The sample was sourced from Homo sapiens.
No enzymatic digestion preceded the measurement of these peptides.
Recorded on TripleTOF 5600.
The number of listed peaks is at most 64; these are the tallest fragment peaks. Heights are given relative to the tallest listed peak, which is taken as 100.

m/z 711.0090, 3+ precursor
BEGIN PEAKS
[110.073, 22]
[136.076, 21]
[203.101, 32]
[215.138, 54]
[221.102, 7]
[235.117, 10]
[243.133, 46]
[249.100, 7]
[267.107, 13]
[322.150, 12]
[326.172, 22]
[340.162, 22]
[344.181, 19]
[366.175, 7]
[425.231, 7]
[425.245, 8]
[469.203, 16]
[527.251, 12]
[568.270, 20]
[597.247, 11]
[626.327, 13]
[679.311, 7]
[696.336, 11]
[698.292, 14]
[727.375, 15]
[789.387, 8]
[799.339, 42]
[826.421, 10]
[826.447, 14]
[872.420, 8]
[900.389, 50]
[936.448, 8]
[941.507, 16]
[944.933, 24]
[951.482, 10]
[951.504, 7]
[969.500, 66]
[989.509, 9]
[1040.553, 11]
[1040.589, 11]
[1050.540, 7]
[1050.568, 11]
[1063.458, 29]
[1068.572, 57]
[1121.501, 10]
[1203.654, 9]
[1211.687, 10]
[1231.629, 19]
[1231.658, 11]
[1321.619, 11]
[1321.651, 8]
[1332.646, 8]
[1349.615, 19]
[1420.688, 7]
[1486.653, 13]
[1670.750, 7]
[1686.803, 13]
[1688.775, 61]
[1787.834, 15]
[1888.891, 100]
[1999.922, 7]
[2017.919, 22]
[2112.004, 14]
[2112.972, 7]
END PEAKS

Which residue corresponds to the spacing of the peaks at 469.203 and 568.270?
A difference of 99.067 is observed; it matches valine (V), residue mass 99.068.

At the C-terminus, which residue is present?
Serine, written S.

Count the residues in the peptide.
It has 19 residues.

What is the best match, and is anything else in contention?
{"LETVPRSGEVYTCQVEHPS": "secure, 99%"}

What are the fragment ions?
110.073	immonium H
136.076	immonium Y
203.101	y(2)+
215.138	a(2)+
235.117	internal-HP
243.133	b(2)+
249.100	internal-EH-H2O
267.107	internal-EH
322.150	y(3)-H2O+
326.172	b(3)-H2O+
340.162	y(3)+
344.181	b(3)+
366.175	internal-VEH
425.245	b(4)-H2O+
469.203	y(4)+
568.270	y(5)+
626.327	internal-PRSGEV
679.311	y(6)-NH3+
696.336	y(6)+
799.339	y(7)+
900.389	y(8)+
936.448	y(17)-NH3++
941.507	a(9)+
944.933	y(17)++
951.482	b(9)-H2O+
969.500	b(9)+
1050.568	b(10)-H2O+
1063.458	y(9)+
1068.572	b(10)+
1231.629	b(11)+
1670.750	y(15)-H2O+
1688.775	y(15)+
1787.834	y(16)+
1888.891	y(17)+
1999.922	y(18)-H2O+
2017.919	y(18)+

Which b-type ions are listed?
b2, b3, b9, b10 and b11.

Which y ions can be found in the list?
y2, y3, y4, y5, y6, y7, y8, y9, y15, y16, y17 and y18.

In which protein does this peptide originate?
HLA class II histocompatibility antigen, DRB1 beta chain (HLA-DRB1, P01911), residues 190 to 208; number of other genes with the same peptide: 3.